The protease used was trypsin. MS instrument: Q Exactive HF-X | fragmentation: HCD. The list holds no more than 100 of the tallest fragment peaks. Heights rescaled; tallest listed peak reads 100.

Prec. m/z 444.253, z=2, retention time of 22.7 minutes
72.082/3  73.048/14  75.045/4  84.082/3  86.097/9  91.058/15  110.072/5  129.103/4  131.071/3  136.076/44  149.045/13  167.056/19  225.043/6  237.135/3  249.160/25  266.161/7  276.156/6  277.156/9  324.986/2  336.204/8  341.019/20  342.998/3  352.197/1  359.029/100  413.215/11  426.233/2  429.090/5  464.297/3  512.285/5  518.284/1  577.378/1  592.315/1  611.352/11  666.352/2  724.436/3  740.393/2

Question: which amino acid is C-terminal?
That is glutamate (E).

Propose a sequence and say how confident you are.
YLVVHKE (confident, 99%)

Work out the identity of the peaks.
immonium V 72.082
immonium K-NH3 84.082
immonium L/I 86.097
immonium H 110.072
immonium Y 136.076
a2 249.160
y2 276.156
b2 277.156
VVH internal 336.204
y3 413.215
VVHK internal 464.297
y4 512.285
y5 611.352
y6 724.436

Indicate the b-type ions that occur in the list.
b2.

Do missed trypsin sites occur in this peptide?
1 in total, after K6.

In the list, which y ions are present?
y2, y3, y4, y5 and y6.

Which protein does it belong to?
60S ribosomal protein L35, putative (PF3D7_1124900, Q8IIB4), residues 118 to 124.